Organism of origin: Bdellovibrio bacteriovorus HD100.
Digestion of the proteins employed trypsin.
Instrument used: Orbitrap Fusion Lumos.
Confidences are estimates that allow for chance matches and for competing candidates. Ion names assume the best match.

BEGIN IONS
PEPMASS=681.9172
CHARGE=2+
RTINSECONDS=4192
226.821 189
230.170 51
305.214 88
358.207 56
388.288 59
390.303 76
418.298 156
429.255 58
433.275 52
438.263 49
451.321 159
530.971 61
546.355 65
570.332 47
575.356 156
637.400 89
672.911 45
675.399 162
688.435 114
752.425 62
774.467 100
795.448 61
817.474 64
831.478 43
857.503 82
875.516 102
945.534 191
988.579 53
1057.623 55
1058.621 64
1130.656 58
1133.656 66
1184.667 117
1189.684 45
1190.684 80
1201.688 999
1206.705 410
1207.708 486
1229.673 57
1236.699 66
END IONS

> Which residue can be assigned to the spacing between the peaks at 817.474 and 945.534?
Taking the difference yields 128.060, in agreement with glutamine (Q), residue mass 128.059.

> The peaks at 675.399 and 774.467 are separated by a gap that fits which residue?
Peak-to-peak difference 99.068; matches valine (V), residue mass 99.068.

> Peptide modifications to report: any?
Yes; a TMTpro tag on the N-terminus.

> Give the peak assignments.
[(688.435, "y6"), (817.474, "y7 +E"), (945.534, "y8 +Q"), (418.298, "b1 +[TMTpro]-I"), (546.355, "b2 +Q"), (675.399, "b3 +E"), (774.467, "b4 +V"), (875.516, "b5 +T"), (358.207, "y3-NH3"), (857.503, "b5-H2O"), (1057.623, "b7-H2O"), (390.303, "a1"), (672.911, "prec-H2O++"), (305.214, "tag ion"), (1058.621, "b7-H2O iso1")]

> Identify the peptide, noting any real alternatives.
[TMTpro]-IQEVTISLR, 0.99

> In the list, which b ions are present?
b1, b2, b3, b4 and b5.

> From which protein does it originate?
ABC transporter, nucleotide binding/ATPase protein (ygaD, Q6MRD0), residues 301 to 309.

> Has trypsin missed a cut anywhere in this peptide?
Count: 0.

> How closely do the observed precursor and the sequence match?
Computed m/z 681.9174, giving -0.3 ppm error.